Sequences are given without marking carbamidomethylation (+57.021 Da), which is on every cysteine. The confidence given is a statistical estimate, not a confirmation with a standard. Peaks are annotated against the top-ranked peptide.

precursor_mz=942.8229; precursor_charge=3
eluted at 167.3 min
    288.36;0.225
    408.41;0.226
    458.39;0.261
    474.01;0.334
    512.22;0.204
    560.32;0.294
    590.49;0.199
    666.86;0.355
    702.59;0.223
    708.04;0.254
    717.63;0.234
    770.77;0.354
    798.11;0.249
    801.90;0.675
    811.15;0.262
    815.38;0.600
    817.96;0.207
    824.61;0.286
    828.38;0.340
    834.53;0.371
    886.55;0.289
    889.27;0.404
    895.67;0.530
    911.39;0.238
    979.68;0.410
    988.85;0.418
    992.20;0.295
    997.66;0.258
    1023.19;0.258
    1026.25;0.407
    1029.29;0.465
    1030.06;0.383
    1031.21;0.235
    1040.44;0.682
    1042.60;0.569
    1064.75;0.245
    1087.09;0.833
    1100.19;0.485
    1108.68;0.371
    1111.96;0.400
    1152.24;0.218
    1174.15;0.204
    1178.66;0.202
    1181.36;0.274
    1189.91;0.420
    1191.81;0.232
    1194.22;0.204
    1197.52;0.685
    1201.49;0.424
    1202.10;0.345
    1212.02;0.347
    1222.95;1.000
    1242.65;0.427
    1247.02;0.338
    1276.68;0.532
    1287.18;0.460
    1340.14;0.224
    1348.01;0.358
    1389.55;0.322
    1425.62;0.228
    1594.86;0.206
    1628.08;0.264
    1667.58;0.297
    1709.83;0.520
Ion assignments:
- 834.53: y7
- 1276.68: y11
- 1389.55: y12 +L
- 801.90: y14²⁺ +LV
- 702.59: b6
- 815.38: b7 +I
- 408.41: b7²⁺
- 886.55: b8 +A
- 1247.02: b23²⁺
- 1181.36: b22-H2O²⁺
- 1189.91: y10 or b22²⁺
Potential peptides: {"AAPYWIIAPQNLVLSPEEDGTLICR": "90%"}
Monoisotopic mass: 2825.4422 Da
Precursor error: +1.7 ppm
Bonds covered: 8 of 24
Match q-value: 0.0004
Source protein: Neuronal cell adhesion molecule (NRCAM, A0A3Q1M3L7)
Location: 353-377
Species: Bos taurus
Measured neutral mass: 2825.447 Da
Order not fixed by the main ion series: A1-I6, P9-N11, L12-V13, S15-E18, D19-I23, C24-R25

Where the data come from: Organism of origin: Bos taurus. Sample conditions: material: brain cortex; health: healthy; treatment: adult (7-12 years). Protein cleavage by trypsin. Setup: LTQ Orbitrap, CID. Fragment tolerance: 0.5 m/z.